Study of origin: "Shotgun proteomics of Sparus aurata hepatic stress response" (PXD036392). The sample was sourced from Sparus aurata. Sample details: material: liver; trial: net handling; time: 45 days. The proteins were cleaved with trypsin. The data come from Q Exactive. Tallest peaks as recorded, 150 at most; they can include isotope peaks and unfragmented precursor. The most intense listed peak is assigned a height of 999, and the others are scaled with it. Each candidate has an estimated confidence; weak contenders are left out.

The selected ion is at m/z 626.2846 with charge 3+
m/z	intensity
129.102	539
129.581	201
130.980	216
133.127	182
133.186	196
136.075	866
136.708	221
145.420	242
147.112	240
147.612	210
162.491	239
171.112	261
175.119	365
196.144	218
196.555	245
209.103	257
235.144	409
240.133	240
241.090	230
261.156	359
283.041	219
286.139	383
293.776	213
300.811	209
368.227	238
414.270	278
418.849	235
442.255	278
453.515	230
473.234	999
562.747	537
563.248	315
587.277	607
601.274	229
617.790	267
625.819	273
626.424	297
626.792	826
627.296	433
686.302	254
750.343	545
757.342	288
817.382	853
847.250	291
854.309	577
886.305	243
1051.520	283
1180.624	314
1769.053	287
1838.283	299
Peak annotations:
y_1-H2O+: 129.102
Imm-Y: 136.075
y_1+: 147.112
b_2+: 171.112
y_2+: 261.156
y_4+: 473.234
y_5+: 587.277
b_6+: 686.302
y_6+: 750.343
b_7+: 757.342
Interpretation: VAAHC[Carbamidomethyl]FAQNQYNPDNK - 0.99
Elemental formula: C80H117N25O26S | Precursor error: -0.1 ppm | Share of listed intensity explained: 29% | Cleavages seen: 8 of 15 | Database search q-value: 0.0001 | Neutral mass: 1875.832 Da